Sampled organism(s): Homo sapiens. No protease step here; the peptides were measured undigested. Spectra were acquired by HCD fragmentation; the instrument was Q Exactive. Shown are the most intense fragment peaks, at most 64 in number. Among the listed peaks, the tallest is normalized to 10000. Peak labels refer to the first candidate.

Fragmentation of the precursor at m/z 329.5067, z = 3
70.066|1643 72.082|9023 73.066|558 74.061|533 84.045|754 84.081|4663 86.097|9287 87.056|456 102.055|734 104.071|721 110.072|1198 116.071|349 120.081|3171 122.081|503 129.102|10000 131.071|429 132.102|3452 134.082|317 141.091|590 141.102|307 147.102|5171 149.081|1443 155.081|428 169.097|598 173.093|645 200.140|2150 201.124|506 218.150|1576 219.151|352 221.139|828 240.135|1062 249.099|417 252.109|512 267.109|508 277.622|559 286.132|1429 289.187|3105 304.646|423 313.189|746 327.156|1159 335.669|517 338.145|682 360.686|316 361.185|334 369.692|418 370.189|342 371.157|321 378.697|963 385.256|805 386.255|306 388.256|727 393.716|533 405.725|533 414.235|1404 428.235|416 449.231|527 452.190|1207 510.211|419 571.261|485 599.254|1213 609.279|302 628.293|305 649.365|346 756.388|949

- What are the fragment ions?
  72.082 = imm V, 84.045 = imm E-18, 84.081 = imm K-17, 87.056 = imm N, 102.055 = imm E, 110.072 = imm H, 120.081 = imm F, 173.093 = a2, 200.140 = y2-18, 201.124 = y2-17, 218.150 = y2, 289.187 = y3, 338.145 = b3, 361.185 = internal NFV, 388.256 = y4, 393.716 = y7^2, 449.231 = b8^2, 452.190 = b4, 571.261 = a5, 599.254 = b5, 649.365 = y6

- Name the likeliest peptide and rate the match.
  AEHNFVAKA, probability 0.99

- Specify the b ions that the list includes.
  b3, b4, b5 and b8.

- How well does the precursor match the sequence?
  The calculated m/z is 329.5067, so the error is +0.1 ppm.

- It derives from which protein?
  C-type lectin domain family 17, member A (CLEC17A, Q6ZS10), residues 296 to 304.